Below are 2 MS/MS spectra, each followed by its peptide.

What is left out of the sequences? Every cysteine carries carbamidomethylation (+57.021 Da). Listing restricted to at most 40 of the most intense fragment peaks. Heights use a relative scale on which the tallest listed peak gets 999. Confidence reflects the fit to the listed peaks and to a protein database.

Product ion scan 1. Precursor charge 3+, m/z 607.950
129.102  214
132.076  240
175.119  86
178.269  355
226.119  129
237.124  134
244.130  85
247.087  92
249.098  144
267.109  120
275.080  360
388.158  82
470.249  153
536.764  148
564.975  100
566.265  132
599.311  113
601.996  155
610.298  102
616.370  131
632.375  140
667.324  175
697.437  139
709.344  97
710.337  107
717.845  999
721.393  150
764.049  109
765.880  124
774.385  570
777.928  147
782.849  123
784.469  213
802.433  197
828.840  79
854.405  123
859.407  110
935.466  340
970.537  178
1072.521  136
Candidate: NCLTNFHGMDLTRDK (prob. 99%)
Modifications: only the fixed ones; Chemical formula: C75H120N24O25S2; Intensity explained: 49%
Ions assigned: 129.10 = y1-H2O, 244.13 = y2-H2O, 247.09 = a2, 275.08 = b2, 536.76 = y9 2+, 610.30 = y10 2+, 632.38 = y5, 667.32 = y11 2+, 717.85 = y12 2+, 765.88 = y13-NH3 2+, 774.39 = y13 2+, 854.41 = y14 2+, 935.47 = y8, 1072.52 = y9

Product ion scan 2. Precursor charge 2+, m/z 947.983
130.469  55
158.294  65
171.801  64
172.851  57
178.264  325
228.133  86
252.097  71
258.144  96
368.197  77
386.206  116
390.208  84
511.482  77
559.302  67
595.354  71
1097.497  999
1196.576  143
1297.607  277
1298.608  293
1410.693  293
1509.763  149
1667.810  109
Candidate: VQSAVITVPAYFNDSQR (prob. 90%)
Modifications: none; Chemical formula: C84H131N23O27; Intensity explained: 76%
Ions assigned: 228.13 = b2, 258.14 = internal-SAV, 368.20 = b4-H2O, 386.21 = b4, 390.21 = y3, 1097.50 = y9, 1196.58 = y10, 1297.61 = y11, 1298.61 = y11 13C, 1410.69 = y12, 1509.76 = y13, 1667.81 = y15

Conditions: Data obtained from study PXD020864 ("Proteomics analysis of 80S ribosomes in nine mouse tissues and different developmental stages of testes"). Origin (species): Mus musculus. The sample: material: brain; time: adult; extract: 80S ribosome (monosome) proteins. Peptides were generated by digestion with trypsin. Setup: Orbitrap Fusion Lumos, HCD.